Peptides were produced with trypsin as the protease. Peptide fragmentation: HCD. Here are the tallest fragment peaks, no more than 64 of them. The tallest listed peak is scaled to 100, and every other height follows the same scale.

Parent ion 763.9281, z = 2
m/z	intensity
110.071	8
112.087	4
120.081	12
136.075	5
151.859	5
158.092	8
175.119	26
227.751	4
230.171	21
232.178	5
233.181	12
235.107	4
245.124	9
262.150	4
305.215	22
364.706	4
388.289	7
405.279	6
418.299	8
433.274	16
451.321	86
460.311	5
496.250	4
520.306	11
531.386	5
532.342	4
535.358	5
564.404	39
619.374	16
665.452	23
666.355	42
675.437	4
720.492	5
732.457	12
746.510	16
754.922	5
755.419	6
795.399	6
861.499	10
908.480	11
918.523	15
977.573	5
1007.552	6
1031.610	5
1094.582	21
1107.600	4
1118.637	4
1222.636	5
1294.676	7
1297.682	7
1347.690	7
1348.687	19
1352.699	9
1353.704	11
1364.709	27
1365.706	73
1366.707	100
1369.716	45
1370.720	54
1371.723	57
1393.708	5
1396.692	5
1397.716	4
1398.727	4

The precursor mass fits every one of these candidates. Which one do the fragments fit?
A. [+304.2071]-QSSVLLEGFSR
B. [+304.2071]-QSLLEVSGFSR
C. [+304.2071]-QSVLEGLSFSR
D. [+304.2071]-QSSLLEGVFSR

[+304.2071]-QSVLEGLSFSR, choice C.

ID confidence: 99%
What each peak is:
  175.119 y1
  262.150 y2
  496.250 y4
  666.355 y6
  795.399 y7
  908.480 y8
  1007.552 y9
  1094.582 y10
  433.274 b1
  520.306 b2
  619.374 b3
  732.457 b4
  861.499 b5
  918.523 b6
  1031.610 b7
  1118.637 b8
  158.092 y1-NH3
  245.124 y2-NH3
  405.279 a1
  754.922 precursor-H2O 2+
  755.419 precursor-NH3 2+
  112.087 immonium R-NH3
  120.081 immonium F
  305.215 intact tag